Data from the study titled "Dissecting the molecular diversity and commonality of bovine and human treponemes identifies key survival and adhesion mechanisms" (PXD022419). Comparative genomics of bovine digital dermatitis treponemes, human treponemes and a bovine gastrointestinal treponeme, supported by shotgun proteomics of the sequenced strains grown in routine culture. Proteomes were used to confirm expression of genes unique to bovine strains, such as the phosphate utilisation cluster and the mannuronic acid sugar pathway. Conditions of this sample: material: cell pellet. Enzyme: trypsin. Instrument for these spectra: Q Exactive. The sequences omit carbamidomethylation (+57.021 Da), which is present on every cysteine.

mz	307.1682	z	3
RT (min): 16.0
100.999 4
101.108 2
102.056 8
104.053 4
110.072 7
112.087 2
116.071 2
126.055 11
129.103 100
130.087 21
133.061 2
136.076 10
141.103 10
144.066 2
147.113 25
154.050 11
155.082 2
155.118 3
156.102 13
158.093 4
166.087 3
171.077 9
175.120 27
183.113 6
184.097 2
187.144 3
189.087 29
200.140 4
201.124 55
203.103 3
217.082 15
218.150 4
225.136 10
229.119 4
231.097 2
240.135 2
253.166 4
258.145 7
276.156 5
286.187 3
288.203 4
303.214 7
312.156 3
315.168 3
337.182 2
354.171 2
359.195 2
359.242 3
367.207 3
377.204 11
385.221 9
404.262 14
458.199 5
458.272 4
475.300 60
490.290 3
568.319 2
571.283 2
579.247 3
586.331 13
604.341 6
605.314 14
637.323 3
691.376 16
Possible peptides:
1) DISEATKR, 0.99
PTMs: none
Elemental formula: C37H66N12O15
Mass error: +6.2 ppm
Share of listed intensity explained: 36%
Bond coverage: 6 of 7
From protein: Alpha-1,4 glucan phosphorylase (HMPREF9195_00355, A0AA87NN68)
Protein positions: 23-30
Order not shown by the fragments: D1-I2
Labelled peaks:
  475.300 y4
  201.124 a2
  175.120 y1
  691.376 y6
  404.262 y3
  586.331 y5-H2O
  102.056 imm(E)
  303.214 y2
  604.341 y5
  458.272 y4-NH3
  229.119 b2
  158.093 y1-NH3
  286.187 y2-NH3
  112.087 imm(R-NH3)
  101.108 imm(K)
  337.182 y6-H2O^2